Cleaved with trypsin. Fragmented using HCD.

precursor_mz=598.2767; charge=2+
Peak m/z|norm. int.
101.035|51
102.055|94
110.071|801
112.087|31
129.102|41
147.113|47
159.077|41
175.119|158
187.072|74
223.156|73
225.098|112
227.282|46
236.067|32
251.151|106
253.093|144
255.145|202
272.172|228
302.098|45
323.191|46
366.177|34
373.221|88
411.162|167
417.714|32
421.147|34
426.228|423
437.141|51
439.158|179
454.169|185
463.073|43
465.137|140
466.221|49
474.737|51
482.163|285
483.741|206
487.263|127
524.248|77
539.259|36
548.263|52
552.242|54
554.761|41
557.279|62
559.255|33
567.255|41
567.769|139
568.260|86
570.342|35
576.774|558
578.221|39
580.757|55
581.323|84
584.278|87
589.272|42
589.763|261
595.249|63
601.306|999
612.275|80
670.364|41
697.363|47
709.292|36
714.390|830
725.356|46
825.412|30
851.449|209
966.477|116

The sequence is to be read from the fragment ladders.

The uncharged mass of the precursor at m/z 598.2767 (2+) is 1194.539 Da.

y ladder (C-terminus first), start = water + proton (19.018):
y1 175.119: +156.101 = R
y2 272.172: +97.053 = P
y3 373.221: +101.049 = T
y4 487.263: +114.042 = N
y5 601.306: +114.043 = N
y6 714.390: +113.084 = L/I
y7 851.449: +137.059 = H
y8 966.477: +115.028 = D
Gap from the last y ion to MH+: 229.07 = a gap consistent with D + N

Reading the b ions from the N-terminus, with a proton (1.007) as the start:
b1 101.035: +100.028 = G with the terminal +43.01
b(n) 482.163: +381.128 = a stretch that the mass alone does not identify
b(n) 595.249: +113.086 = L/I
b(n) 709.292: +114.043 = N

Between the cleavages of b 101.035 and y 966.477, by the precursor mass: 129.04 = E

Assigned peptide (+43.01)-GEDHINNTPR, theoretical mass 1194.538 Da. Telling L from I takes more than these masses.

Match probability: 90%
Matched peaks:
101.035 → b1
102.055 → imm. E
110.071 → imm. H
112.087 → imm. R-NH3
175.119 → y1
223.156 → HI-CO internal
225.098 → DH-CO internal
251.151 → HI internal
253.093 → DH internal
255.145 → y2-NH3
272.172 → y2
366.177 → DHI internal
373.221 → y3
417.714 → y7-NH3^2
426.228 → y7^2
454.169 → a4
474.737 → y8-H2O^2
482.163 → b4
483.741 → y8^2
487.263 → y4
539.259 → y9-H2O^2
548.263 → y9^2
567.255 → a5
584.278 → y5-NH3
589.272 → parent-H2O^2
589.763 → parent-NH3^2
595.249 → b5
601.306 → y5
697.363 → y6-NH3
709.292 → b6
714.390 → y6
851.449 → y7
966.477 → y8